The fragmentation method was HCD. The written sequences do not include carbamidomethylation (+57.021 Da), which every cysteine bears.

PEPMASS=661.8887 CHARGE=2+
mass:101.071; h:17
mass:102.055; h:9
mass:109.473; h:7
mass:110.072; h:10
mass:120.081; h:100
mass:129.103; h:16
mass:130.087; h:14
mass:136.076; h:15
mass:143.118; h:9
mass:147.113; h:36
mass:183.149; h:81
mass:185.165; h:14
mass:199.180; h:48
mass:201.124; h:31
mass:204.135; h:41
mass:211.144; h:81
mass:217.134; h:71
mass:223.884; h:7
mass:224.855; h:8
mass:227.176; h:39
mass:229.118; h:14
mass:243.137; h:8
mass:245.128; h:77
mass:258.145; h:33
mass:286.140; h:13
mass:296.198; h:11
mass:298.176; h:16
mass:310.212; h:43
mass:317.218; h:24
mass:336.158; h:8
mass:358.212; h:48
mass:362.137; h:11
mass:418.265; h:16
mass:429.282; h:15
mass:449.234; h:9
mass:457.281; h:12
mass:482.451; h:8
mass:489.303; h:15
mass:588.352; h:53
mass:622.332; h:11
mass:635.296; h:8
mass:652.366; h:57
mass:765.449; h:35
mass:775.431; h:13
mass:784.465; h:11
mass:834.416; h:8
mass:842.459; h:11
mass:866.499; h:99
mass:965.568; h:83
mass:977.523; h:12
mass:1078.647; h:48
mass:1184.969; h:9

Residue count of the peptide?
It contains 12 residues.

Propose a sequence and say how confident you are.
FPLVTLYATLGK, probability 99%

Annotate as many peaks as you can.
120.081 (Imm-F), 129.103 (y1-H2O), 130.087 (y1-NH3), 136.076 (Imm-Y), 147.113 (y1), 183.149 (PL-CO internal), 201.124 (VT internal), 204.135 (y2), 211.144 (PL internal), 217.134 (a2), 245.128 (b2), 310.212 (PLV internal), 317.218 (y3), 358.212 (b3), 418.265 (y4), 429.282 (a4), 457.281 (b4), 489.303 (y5), 588.352 (y11^2), 652.366 (y6), 765.449 (y7), 866.499 (y8), 965.568 (y9), 1078.647 (y10)

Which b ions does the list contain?
b2, b3 and b4.

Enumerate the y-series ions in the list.
y1, y2, y3, y4, y5, y6, y7, y8, y9, y10 and y11.

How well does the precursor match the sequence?
The error is -1.3 ppm relative to the theoretical m/z of 661.8896.